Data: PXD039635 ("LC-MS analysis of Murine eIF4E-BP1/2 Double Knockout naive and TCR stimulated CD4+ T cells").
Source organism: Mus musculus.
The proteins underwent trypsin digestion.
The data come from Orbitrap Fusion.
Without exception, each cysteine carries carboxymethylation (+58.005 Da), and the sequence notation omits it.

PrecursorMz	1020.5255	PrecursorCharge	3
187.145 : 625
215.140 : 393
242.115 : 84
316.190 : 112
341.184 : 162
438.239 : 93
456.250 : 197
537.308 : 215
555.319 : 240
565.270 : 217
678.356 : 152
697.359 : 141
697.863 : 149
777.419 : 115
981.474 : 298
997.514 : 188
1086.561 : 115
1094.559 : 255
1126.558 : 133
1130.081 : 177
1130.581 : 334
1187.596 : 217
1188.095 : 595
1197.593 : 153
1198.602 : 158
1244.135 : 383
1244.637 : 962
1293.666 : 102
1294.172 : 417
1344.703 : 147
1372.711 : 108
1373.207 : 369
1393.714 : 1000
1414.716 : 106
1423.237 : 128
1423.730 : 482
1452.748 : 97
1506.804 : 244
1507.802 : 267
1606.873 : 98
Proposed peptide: TLTGTVIDSGDGVTHVIPVAEGYVIGSCIK
Estimated confidence: confident, 99%
Molecular formula: C134H219N33O46S | Calculated monoisotopic mass: 3058.5533 Da | Share of listed intensity explained: 74% | Backbone bonds with an ion: 15 of 29 | Protein: Actin-related protein 3 (Actr3, Q99JY9) | Location: 162-191 | Precursor neutral mass: 3058.555 Da
Peak identities:
187.145,a2
215.140,b2
316.190,b3
456.250,b5-H2O
555.319,b6-H2O
565.270,y5
678.356,y6
697.359,y13^2
697.863,y13^2 iso1
777.419,y7
997.514,y9
1086.561,y21^2
1126.558,y10
1130.081,y22^2
1130.581,y22^2 iso1
1187.596,y23^2
1188.095,y23^2 iso1
1197.593,y11
1198.602,b13-H2O
1244.135,y24^2
1244.637,y24^2 iso1
1293.666,y25^2
1372.711,y27^2
1393.714,y13
1414.716,y28-NH3^2
1423.237,y28^2
1506.804,y14
1507.802,y14 iso1